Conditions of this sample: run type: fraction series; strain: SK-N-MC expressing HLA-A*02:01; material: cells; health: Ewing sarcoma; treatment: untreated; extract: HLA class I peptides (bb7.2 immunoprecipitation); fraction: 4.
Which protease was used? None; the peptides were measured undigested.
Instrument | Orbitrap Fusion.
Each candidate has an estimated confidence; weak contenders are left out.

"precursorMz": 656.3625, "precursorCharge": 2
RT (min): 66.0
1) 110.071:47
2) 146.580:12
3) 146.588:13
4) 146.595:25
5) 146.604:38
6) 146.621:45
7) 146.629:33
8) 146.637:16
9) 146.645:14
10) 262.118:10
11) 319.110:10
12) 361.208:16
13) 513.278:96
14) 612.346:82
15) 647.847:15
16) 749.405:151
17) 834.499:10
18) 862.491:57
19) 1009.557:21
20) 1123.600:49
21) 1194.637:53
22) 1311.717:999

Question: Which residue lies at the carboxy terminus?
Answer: Valine, i.e. V.

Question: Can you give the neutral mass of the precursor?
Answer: (m/z − 1.00728) × 2 = 1310.710 Da.

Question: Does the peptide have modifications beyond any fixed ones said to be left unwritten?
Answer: Negative.

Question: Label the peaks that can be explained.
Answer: 1311.717 is precursor, 749.405 is b6, 513.278 is b4, 612.346 is b5, 862.491 is b7, 1194.637 is b10, 1123.600 is b9, 110.071 is immonium H, 1009.557 is b8, 647.847 is precursor-NH3++, 834.499 is a7

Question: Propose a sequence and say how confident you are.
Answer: RQIDVHIFNAV
Confidence in the match: very strong

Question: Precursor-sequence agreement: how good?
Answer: theoretical_mz=656.3620; error=+0.7 ppm.

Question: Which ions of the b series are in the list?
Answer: b4, b5, b6, b7, b8, b9 and b10.